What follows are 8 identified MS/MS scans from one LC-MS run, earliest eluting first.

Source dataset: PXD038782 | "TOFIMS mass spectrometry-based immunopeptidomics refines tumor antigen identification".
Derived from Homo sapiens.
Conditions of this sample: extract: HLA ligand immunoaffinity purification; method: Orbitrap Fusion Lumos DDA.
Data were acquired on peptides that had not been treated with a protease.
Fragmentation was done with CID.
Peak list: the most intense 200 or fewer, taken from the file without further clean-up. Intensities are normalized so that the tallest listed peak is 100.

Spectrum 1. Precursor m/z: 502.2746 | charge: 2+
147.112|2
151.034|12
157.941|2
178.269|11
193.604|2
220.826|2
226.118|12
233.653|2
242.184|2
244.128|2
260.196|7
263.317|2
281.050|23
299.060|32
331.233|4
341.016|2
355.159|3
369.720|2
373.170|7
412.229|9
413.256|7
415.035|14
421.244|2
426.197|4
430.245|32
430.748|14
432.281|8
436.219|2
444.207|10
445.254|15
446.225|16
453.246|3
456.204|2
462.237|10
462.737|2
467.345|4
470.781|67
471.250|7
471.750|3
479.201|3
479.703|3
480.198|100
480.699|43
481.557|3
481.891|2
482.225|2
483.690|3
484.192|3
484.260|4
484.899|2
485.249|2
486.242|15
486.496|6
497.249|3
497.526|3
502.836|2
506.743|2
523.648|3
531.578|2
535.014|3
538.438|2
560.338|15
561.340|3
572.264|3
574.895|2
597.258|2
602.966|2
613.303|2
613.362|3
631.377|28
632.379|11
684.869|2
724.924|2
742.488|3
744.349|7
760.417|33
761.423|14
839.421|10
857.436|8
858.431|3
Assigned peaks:
* 147.112 = y1 +K
* 260.196 = y2 +L
* 331.233 = y3 +A
* 432.281 = y4 +T
* 560.338 = y5 +Q
* 631.377 = y6 +A
* 760.417 = y7 +E
* 430.245 = y8^2 +V
* 244.128 = b3 +GSV
* 373.170 = b4 +E
* 444.207 = b5 +A
* 572.264 = b6 +Q
* 744.349 = b8 +TA
* 857.436 = b9 +L
* 242.184 = y2-H2O
* 613.362 = y6-H2O
* 421.244 = y8-H2O^2
* 226.118 = b3-H2O
* 355.159 = b4-H2O
* 426.197 = b5-H2O
* 839.421 = b9-H2O
* 430.748 = y8^2 isotope
* 561.340 = y5 isotope
* 632.379 = y6 isotope
* 761.423 = y7 isotope
Best candidate: GSVEAQTALK (confident)

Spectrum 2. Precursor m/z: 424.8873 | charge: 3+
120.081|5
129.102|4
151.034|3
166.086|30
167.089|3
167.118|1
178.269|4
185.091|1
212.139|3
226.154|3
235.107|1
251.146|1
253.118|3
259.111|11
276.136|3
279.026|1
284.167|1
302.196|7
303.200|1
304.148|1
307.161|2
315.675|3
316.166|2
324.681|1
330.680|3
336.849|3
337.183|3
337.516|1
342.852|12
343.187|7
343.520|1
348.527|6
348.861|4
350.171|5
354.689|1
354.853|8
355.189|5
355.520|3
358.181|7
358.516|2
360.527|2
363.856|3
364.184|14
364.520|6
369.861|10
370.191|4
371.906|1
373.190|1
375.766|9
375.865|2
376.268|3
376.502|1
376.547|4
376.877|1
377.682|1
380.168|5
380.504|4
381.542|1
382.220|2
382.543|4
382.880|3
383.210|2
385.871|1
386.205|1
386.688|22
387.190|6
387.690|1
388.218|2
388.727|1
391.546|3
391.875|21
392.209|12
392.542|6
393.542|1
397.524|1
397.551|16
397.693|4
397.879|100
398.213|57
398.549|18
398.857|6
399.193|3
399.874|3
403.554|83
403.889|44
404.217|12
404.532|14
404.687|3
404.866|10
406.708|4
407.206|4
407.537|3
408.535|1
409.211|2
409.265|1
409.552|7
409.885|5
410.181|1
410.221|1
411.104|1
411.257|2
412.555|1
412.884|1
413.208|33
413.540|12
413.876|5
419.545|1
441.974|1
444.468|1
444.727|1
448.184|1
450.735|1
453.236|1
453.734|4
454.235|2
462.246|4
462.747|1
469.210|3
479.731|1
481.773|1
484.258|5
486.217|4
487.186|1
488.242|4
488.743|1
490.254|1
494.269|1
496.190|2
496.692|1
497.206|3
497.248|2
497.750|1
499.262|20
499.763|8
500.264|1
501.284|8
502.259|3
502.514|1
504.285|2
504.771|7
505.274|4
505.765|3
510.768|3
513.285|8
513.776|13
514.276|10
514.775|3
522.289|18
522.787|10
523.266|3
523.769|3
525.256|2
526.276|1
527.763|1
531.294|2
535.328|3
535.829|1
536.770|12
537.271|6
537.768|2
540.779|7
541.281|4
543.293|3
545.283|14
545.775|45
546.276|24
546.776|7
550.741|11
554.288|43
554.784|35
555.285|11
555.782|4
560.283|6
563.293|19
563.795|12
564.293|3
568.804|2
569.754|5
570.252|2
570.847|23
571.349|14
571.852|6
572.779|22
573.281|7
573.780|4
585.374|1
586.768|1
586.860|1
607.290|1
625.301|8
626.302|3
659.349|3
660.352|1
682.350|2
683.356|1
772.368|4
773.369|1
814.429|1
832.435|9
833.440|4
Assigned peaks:
* 497.206 = y4
* 625.301 = y5 +K
* 772.368 = y6 +F
* 386.688 = y6^2
* 450.735 = y7^2 +K
* 499.262 = y8^2 +P
* 572.779 = y9^2 +M[Oxidation]
* 276.136 = b2 +KM[Oxidation]
* 373.190 = b3 +P
* 501.284 = b4 +K
* 251.146 = b4^2
* 324.681 = b5^2 +F
* 388.727 = b6^2 +K
* 607.290 = y5-H2O
* 304.148 = y5-H2O^2
* 377.682 = y6-H2O^2
* 490.254 = y8-H2O^2
* 540.779 = y9-CH4SO^2
* 212.139 = b2-CH4SO
* 259.111 = b2-NH3
* 484.258 = b4-NH3
* 315.675 = b5-H2O^2
* 316.166 = b5-NH3^2
* 403.554 = precursor-CH4SO^3
* 120.081 = imm(F)
* 387.190 = y6^2 isotope
* 387.690 = y6^2 2nd isotope
* 403.889 = precursor-CH4SO^3 isotope
* 499.763 = y8^2 isotope
* 500.264 = y8^2 2nd isotope
* 541.281 = y9-CH4SO^2 isotope
* 573.281 = y9^2 isotope
* 573.780 = y9^2 2nd isotope
* 626.302 = y5 isotope
* 773.369 = y6 isotope
Best candidate: KM[Oxidation]PKFKMPSY (fairly confident)

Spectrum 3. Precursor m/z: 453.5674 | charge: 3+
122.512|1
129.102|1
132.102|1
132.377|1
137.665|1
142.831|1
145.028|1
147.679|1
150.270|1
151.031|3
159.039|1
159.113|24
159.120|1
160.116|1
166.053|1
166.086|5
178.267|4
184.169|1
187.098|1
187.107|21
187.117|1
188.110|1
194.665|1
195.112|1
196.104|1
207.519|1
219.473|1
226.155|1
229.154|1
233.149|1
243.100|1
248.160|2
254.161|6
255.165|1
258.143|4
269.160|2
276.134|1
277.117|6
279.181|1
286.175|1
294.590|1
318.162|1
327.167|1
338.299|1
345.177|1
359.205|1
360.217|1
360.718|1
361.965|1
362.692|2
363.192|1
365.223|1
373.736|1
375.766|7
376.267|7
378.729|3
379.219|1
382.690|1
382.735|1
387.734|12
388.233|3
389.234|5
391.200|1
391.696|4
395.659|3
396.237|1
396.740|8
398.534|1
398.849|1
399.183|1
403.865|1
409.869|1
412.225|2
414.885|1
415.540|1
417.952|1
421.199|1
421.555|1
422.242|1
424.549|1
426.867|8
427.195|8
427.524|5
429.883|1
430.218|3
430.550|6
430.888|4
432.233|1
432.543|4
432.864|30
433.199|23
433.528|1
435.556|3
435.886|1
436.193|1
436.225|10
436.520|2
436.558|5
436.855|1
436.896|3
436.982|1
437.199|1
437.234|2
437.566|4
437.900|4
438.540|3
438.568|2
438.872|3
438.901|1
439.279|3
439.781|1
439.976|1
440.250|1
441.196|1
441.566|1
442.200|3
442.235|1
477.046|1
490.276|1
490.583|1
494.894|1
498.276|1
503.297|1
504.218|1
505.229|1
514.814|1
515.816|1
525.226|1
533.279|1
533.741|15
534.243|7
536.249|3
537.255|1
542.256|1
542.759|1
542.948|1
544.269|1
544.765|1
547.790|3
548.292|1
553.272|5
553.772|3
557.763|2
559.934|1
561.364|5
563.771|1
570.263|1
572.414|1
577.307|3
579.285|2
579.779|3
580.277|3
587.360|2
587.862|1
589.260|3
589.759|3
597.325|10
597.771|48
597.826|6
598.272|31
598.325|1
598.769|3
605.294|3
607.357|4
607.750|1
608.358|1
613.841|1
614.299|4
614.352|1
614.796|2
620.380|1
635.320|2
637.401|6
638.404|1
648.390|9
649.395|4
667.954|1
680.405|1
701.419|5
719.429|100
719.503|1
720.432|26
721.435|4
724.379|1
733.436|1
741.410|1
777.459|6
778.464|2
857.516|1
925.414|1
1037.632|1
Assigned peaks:
* 166.053 = y1 +M[Oxidation]
* 536.249 = y4 +RDV
* 635.320 = y5 +V
* 318.162 = y5^2
* 391.696 = y6^2 +F
* 553.272 = y9^2 +PPE
* 254.161 = b2 +RP
* 577.307 = b5 +PPE
* 724.379 = b6 +F
* 362.692 = b6^2
* 412.225 = b7^2 +V
* 490.276 = b8^2 +R
* 547.790 = b9^2 +D
* 597.325 = b10^2 +V
* 382.690 = y6-H2O^2
* 544.269 = y9-H2O^2
* 432.233 = precursor-CH4SO^3
* 255.165 = b2 isotope
* 363.192 = b6^2 isotope
* 537.255 = y4 isotope
* 548.292 = b9^2 isotope
* 553.772 = y9^2 isotope
* 597.826 = b10^2 isotope
* 598.325 = b10^2 2nd isotope
Best candidate: RPPPEFVRDVM[Oxidation] (fairly confident)

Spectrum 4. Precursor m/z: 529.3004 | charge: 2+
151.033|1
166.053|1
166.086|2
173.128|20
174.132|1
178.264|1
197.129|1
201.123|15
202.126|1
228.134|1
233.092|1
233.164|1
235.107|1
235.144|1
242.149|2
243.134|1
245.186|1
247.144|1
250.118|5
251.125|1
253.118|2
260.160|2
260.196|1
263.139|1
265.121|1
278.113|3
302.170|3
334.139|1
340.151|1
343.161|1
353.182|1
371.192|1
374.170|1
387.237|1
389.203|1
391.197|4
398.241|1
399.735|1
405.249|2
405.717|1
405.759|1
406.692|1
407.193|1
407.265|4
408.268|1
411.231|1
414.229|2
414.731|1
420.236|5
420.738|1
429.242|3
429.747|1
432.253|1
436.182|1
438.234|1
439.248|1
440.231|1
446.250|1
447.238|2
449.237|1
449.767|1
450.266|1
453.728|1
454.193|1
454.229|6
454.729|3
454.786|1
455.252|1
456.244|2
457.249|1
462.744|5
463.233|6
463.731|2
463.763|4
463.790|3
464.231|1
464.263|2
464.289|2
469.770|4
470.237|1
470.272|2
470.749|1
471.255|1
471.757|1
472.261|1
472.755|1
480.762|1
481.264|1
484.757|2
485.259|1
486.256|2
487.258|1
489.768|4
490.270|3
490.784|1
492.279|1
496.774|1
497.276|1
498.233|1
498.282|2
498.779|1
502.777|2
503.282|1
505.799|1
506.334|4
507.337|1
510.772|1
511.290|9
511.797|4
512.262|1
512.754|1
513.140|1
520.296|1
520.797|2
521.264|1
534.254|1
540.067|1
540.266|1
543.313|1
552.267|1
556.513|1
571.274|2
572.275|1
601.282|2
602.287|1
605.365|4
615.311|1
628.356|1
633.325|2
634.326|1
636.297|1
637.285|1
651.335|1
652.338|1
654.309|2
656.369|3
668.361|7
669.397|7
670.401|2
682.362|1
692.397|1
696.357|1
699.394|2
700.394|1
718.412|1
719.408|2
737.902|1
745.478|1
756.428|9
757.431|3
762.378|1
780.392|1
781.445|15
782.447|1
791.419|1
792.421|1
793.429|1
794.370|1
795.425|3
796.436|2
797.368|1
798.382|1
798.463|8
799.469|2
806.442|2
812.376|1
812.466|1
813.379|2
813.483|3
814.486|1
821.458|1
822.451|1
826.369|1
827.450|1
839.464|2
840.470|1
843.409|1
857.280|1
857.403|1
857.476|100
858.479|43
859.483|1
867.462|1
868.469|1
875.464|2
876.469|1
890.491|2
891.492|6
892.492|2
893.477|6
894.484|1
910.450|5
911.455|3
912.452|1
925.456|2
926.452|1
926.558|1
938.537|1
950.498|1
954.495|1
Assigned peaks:
* 260.196 = y2 +LK
* 407.265 = y3 +F
* 506.334 = y4 +V
* 669.397 = y5 +Y
* 756.428 = y6 +S
* 857.476 = y7 +T
* 429.242 = y7^2
* 201.123 = b2 +TV
* 302.170 = b3 +T
* 389.203 = b4 +S
* 552.267 = b5 +Y
* 651.335 = b6 +V
* 839.464 = y7-H2O
* 420.236 = y7-H2O^2
* 938.537 = y8-H2O
* 469.770 = y8-H2O^2
* 371.192 = b4-H2O
* 534.254 = b5-H2O
* 633.325 = b6-H2O
* 780.392 = b7-H2O
* 893.477 = b8-H2O
* 173.128 = a2
* 520.296 = precursor-H2O^2
* 235.144 = int YV-CO
* 247.144 = int VF
* 263.139 = int YV
* 174.132 = a2 isotope
* 202.126 = b2 isotope
* 408.268 = y3 isotope
* 420.738 = y7-H2O^2 isotope
* 429.747 = y7^2 isotope
* 470.272 = y8-H2O^2 isotope
* 507.337 = y4 isotope
* 634.326 = b6-H2O isotope
* 652.338 = b6 isotope
* 670.401 = y5 isotope
* 757.431 = y6 isotope
* 840.470 = y7-H2O isotope
* 858.479 = y7 isotope
* 859.483 = y7 2nd isotope
* 894.484 = b8-H2O isotope
Best candidate: TVTSYVFLK (confident)
Further peaks fit a co-eluting peptide: NYIKSLSSF, charge 2, m/z 529.78; its peaks: y1 166.086, y2 253.118, b2 278.113, y3 340.151, b3 391.197, y5 540.266, y6 668.361, b6 719.408, y7 781.445, b7 806.442

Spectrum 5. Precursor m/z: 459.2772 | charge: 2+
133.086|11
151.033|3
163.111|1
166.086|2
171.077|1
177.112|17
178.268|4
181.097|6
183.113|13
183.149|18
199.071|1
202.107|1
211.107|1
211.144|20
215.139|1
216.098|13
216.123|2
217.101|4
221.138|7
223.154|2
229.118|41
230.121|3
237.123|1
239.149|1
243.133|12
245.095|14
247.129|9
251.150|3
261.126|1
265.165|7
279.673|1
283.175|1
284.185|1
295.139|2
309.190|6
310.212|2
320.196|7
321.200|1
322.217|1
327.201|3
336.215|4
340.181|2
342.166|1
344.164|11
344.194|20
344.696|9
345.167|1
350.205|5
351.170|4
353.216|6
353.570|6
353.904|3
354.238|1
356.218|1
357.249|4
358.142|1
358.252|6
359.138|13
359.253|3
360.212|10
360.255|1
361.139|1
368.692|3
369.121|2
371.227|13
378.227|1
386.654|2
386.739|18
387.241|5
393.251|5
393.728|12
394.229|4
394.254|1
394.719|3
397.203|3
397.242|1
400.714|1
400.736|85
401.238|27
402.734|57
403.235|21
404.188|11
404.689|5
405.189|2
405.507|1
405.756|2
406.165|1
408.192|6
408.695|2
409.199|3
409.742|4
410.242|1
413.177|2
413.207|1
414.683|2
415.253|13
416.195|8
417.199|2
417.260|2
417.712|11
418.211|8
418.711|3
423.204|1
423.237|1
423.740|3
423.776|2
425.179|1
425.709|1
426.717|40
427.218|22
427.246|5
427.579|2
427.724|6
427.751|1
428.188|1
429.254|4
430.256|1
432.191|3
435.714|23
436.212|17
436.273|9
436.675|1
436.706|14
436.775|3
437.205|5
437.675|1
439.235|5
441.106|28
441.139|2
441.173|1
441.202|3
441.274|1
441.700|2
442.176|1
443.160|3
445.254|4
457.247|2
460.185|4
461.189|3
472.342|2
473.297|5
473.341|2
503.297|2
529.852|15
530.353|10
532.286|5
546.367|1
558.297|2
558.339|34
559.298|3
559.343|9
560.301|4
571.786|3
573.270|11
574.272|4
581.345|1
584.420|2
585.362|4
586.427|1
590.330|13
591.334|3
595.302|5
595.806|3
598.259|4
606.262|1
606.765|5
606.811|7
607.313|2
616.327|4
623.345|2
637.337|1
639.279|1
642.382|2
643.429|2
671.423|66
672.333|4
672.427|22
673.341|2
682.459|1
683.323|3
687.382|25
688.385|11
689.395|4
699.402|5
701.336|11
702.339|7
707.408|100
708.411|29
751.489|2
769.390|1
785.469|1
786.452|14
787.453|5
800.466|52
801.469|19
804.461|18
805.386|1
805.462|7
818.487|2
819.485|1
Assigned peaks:
* 247.129 = y2 +EV
* 360.212 = y3 +L
* 473.297 = y4 +I
* 707.408 = y6 +PH
* 804.461 = y7 +P
* 402.734 = y7^2
* 211.144 = b2 +LP
* 445.254 = b4 +PH
* 558.339 = b5 +I
* 279.673 = b5^2
* 671.423 = b6 +L
* 336.215 = b6^2
* 800.466 = b7 +E
* 400.736 = b7^2
* 229.118 = y2-H2O
* 786.452 = y7-H2O
* 393.728 = y7-H2O^2
* 427.246 = b4-H2O
* 183.149 = a2
* 417.260 = a4
* 643.429 = a6
* 215.139 = int LE-CO
* 223.154 = int HI-CO
* 243.133 = int LE
* 251.150 = int HI
* 356.218 = int ILE
* 590.330 = int PHILE
* 687.382 = int PPHILE
* 230.121 = y2-H2O isotope
* 394.229 = y7-H2O^2 isotope
* 401.238 = b7^2 isotope
* 403.235 = y7^2 isotope
* 559.343 = b5 isotope
* 591.334 = int PHILE isotope
* 672.427 = b6 isotope
* 688.385 = int PPHILE isotope
* 708.411 = y6 isotope
* 787.453 = y7-H2O isotope
* 801.469 = b7 isotope
* 805.462 = y7 isotope
Best candidate: LPPHILEV (confident)

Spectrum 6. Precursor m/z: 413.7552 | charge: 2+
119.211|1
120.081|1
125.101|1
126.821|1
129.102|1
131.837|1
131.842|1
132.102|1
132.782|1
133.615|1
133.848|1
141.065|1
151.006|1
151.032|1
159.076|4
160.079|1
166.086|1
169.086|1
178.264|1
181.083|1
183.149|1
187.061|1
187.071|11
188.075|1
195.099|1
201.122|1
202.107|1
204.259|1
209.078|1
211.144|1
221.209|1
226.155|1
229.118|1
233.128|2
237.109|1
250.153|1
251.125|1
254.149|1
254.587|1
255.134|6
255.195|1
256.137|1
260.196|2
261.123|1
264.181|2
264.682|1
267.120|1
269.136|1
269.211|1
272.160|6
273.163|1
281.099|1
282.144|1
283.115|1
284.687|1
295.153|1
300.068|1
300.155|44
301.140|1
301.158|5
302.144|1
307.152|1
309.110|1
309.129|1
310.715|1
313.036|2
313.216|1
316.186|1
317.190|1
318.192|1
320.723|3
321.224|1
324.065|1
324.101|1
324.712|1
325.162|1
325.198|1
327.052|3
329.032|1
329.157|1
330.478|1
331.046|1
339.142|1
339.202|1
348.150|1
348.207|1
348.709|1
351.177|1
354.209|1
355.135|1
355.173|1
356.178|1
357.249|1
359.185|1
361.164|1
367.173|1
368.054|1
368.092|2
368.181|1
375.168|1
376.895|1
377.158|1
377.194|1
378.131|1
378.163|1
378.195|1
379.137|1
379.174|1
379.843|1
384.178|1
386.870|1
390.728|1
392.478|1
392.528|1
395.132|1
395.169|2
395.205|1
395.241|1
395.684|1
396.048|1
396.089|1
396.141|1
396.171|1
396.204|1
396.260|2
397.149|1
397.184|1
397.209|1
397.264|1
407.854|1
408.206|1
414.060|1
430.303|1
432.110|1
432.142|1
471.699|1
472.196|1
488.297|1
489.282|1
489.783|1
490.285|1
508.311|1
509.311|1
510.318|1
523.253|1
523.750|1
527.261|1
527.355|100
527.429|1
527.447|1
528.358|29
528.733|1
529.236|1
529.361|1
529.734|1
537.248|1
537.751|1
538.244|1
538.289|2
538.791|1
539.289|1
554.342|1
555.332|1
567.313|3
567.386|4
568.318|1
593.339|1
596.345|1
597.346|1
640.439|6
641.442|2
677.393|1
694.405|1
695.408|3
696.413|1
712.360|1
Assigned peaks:
* 132.102 = y1 +I
* 260.196 = y2 +K
* 430.303 = y4 +GL
* 527.355 = y5 +P
* 264.181 = y5^2
* 640.439 = y6 +I
* 320.723 = y6^2
* 187.071 = b2 +DA
* 300.155 = b3 +I
* 397.209 = b4 +P
* 567.313 = b6 +GL
* 695.408 = b7 +K
* 348.207 = b7^2
* 282.144 = b3-H2O
* 677.393 = b7-H2O
* 339.202 = b7-H2O^2
* 159.076 = a2
* 272.160 = a3
* 183.149 = int IP-CO
* 211.144 = int IP
* 396.260 = int PGLK
* 160.079 = a2 isotope
* 188.075 = b2 isotope
* 264.682 = y5^2 isotope
* 273.163 = a3 isotope
* 301.158 = b3 isotope
* 321.224 = y6^2 isotope
* 348.709 = b7^2 isotope
* 528.358 = y5 isotope
* 529.361 = y5 2nd isotope
* 568.318 = b6 isotope
* 641.442 = y6 isotope
* 696.413 = b7 isotope
Best candidate: DAIPGLKI (fairly confident)

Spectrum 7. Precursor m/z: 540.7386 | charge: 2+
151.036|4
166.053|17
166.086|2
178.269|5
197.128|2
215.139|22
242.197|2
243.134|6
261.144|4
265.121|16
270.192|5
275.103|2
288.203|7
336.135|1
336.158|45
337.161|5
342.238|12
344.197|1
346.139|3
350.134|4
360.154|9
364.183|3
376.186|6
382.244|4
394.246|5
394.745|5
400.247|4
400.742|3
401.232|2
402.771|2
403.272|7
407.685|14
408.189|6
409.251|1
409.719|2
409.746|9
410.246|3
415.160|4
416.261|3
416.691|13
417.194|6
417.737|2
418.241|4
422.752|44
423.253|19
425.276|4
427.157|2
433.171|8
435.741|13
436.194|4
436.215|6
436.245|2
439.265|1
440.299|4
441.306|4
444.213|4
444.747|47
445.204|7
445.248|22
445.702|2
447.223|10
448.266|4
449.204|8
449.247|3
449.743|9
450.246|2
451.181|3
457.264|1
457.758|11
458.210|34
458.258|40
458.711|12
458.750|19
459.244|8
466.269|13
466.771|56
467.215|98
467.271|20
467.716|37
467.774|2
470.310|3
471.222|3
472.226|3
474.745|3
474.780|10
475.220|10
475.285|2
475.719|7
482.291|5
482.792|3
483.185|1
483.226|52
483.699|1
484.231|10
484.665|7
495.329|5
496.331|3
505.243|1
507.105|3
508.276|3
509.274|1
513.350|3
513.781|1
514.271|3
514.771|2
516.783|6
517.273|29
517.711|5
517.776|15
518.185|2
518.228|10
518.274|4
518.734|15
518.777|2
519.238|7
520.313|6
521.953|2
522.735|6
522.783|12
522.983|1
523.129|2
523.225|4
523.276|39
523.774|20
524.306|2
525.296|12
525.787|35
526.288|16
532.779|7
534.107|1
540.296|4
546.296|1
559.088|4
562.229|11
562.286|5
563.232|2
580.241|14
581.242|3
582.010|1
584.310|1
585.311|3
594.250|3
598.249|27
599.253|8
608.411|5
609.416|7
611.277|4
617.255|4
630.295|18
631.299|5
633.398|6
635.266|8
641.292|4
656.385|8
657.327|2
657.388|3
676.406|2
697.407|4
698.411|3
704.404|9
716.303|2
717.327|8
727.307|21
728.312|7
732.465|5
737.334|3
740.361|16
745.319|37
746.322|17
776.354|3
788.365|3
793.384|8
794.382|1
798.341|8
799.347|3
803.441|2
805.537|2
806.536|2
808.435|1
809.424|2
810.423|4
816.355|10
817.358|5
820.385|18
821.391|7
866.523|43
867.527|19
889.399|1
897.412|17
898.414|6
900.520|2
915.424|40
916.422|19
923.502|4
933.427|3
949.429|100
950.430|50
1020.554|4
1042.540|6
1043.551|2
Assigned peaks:
* 166.053 = y1 +M[Oxidation]
* 265.121 = y2 +V
* 336.158 = y3 +A
* 483.226 = y4 +F
* 630.295 = y5 +F
* 717.327 = y6 +S
* 788.365 = y7 +A
* 451.181 = b4
* 598.249 = b5 +F
* 745.319 = b6 +F
* 816.355 = b7 +A
* 915.424 = b8 +V
* 275.103 = b2-H2O
* 346.139 = b3-H2O
* 433.171 = b4-H2O
* 580.241 = b5-H2O
* 727.307 = b6-H2O
* 798.341 = b7-H2O
* 897.412 = b8-H2O
* 337.161 = y3 isotope
* 484.231 = y4 isotope
* 581.242 = b5-H2O isotope
* 599.253 = b5 isotope
* 631.299 = y5 isotope
* 728.312 = b6-H2O isotope
* 746.322 = b6 isotope
* 799.347 = b7-H2O isotope
* 817.358 = b7 isotope
* 898.414 = b8-H2O isotope
* 916.422 = b8 isotope
Best candidate: EYASFFAVM[Oxidation] (confident)

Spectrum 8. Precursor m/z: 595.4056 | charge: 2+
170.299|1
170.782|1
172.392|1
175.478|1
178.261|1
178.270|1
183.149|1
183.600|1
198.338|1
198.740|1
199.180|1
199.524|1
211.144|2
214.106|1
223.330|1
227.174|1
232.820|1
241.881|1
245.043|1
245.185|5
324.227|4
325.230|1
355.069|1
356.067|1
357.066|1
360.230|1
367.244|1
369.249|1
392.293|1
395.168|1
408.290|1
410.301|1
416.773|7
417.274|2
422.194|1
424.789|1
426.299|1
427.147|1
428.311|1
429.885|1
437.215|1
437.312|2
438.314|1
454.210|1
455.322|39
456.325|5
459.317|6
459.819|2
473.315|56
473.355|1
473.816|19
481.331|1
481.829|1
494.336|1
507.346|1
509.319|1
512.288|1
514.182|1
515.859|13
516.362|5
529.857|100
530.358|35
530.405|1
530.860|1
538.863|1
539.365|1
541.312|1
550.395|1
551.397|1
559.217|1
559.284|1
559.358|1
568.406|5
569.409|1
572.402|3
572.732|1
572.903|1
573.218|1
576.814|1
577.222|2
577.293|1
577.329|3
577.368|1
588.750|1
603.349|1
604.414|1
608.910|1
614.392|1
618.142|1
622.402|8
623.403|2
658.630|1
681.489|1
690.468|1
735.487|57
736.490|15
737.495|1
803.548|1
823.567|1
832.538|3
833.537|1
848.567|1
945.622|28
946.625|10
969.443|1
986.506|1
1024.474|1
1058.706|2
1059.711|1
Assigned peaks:
* 245.185 = y2 +LL
* 455.322 = y4 +PL
* 568.406 = y5 +L
* 681.489 = y6 +L
* 823.567 = y8 +AA
* 538.863 = y10^2 +PR
* 211.144 = b2 +IP
* 367.244 = b3 +R
* 509.319 = b5 +AA
* 622.402 = b6 +L
* 735.487 = b7 +L
* 832.538 = b8 +P
* 416.773 = b8^2
* 945.622 = b9 +L
* 473.315 = b9^2
* 1058.706 = b10 +L
* 529.857 = b10^2
* 227.174 = y2-H2O
* 437.312 = y4-H2O
* 183.149 = a2
* 324.227 = int LLP
* 369.249 = int AALL
* 325.230 = int LLP isotope
* 417.274 = b8^2 isotope
* 438.314 = y4-H2O isotope
* 456.325 = y4 isotope
* 473.816 = b9^2 isotope
* 530.358 = b10^2 isotope
* 530.860 = b10^2 2nd isotope
* 569.409 = y5 isotope
* 623.403 = b6 isotope
* 736.490 = b7 isotope
* 737.495 = b7 2nd isotope
* 833.537 = b8 isotope
* 946.625 = b9 isotope
* 1059.711 = b10 isotope
Best candidate: IPRAALLPLLL (fairly confident)